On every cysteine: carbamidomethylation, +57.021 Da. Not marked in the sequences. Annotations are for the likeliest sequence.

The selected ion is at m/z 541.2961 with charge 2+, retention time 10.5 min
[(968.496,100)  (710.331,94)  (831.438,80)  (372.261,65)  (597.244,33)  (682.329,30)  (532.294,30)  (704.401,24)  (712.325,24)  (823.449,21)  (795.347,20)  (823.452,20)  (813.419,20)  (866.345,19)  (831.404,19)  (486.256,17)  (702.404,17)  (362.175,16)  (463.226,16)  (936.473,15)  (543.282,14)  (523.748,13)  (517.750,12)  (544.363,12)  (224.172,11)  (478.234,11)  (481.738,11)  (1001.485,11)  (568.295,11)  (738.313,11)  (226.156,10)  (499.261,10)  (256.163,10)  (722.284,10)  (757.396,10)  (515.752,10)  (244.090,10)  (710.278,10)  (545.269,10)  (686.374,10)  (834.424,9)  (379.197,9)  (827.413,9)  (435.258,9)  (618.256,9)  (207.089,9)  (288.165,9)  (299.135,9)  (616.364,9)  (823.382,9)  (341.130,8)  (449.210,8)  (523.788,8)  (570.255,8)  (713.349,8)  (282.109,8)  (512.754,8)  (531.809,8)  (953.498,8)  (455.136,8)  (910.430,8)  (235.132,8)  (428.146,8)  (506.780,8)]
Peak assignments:
- 372.26: y3
- 702.40: y6
- 831.44: y7
- 968.50: y8
- 597.24: b5
- 710.33: b6
- 813.42: y7-H2O
- 532.29: prec-H2O++
Proposed peptide: LHECGLPKK, very strong
PTMs: only the fixed ones | Elemental formula: C47H80N14O13S | Calculated monoisotopic mass: 1080.5750 Da | Intensity explained: 40% | Backbone bonds with an ion: 5 of 8 | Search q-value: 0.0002 | Protein match: DNA-directed RNA polymerase subunit beta' (rpoC, Q9AAU1) | Position in protein: 365-373 | Organism: Caulobacter vibrioides | Precursor neutral mass: 1080.578 Da | Order taken from the database: C4-G5, P7-K9

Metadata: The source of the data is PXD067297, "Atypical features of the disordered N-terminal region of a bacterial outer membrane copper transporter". The biological source of the sample is Caulobacter vibrioides NA1000. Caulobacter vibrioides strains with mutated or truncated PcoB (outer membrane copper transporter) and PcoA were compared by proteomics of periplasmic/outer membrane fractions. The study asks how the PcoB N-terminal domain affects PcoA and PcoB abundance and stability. Recorded for this sample: strain: NA1000; medium: PYE. Enzyme: trypsin. Instrument: timsTOF Pro.